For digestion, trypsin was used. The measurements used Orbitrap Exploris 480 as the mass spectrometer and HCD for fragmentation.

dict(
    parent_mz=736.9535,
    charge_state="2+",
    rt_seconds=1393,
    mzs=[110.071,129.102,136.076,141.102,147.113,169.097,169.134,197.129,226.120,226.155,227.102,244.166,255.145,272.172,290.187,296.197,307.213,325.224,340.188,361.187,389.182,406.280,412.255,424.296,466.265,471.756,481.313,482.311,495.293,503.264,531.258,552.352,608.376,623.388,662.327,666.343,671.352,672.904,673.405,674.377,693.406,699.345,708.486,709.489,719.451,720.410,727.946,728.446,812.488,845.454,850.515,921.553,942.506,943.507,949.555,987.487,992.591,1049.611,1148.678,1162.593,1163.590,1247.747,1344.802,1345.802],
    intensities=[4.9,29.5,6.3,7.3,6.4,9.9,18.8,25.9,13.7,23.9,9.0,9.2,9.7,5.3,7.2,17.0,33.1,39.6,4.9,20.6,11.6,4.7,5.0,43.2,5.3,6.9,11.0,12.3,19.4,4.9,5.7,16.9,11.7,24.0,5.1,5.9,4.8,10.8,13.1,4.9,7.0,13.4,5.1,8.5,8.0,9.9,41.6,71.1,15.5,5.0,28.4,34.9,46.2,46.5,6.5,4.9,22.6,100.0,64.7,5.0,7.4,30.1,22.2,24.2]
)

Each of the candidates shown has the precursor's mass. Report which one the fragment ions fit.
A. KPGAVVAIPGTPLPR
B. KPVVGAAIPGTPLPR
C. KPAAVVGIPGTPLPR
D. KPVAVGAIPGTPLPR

Selected: B, KPVVGAAIPGTPLPR. Ion matches (b and y): 10 for A, 16 for B, 8 for C and 12 for D.

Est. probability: 99%
Fragment ions: 272.172 y2, 482.311 y4, 850.515 y8, 921.553 y9, 992.591 y10, 1049.611 y11, 1148.678 y12, 1247.747 y13, 1344.802 y14, 672.904 y14(2+), 226.155 b2, 325.224 b3, 424.296 b4, 481.313 b5, 552.352 b6, 623.388 b7, 255.145 y2-NH3, 720.410 y7-NH3, 307.213 b3-H2O, 406.280 b4-H2O, 719.451 b8-NH3, 727.946 p-H2O(2+), 169.134 internal PV-CO, 197.129 internal PV, 296.197 internal PVV, 466.265 internal PGTPL, 495.293 internal PVVGAA, 673.405 y14(2+) 13C, 728.446 p-H2O(2+) 13C, 1345.802 y14 13C
Apparently also in the isolation window: AAPAGYPPNYGGIPK (2+, m/z 736.88): 147.113 y1, 244.166 y2, 531.258 b6, 845.454 y8, 942.506 y9, 1162.593 y11